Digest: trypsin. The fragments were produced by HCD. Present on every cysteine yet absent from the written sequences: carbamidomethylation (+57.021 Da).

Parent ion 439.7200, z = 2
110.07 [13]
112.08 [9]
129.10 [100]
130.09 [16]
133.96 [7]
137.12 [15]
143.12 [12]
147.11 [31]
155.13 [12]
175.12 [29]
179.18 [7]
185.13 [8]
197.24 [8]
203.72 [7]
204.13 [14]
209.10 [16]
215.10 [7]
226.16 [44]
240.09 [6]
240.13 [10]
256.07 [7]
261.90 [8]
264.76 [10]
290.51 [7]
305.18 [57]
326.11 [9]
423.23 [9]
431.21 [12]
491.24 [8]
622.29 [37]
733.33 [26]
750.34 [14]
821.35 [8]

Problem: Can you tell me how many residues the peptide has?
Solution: The peptide has 8 residues.

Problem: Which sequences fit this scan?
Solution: KQMADTGK
Confidence in the match: very likely, 90%
Other contenders: nothing close

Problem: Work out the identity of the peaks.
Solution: 129.10 [y1-H2O], 130.09 [y1-NH3], 147.11 [y1], 204.13 [y2], 240.13 [b2-NH3], 305.18 [y3], 431.21 [parent-NH3²⁺], 491.24 [y5], 622.29 [y6], 750.34 [y7]

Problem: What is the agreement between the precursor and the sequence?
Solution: We calculate m/z 439.7237, so the error is -8.3 ppm.

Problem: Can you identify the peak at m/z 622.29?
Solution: What appears at m/z 622.29 is y6, namely the last 6 residues (MADTGK), charge 1+.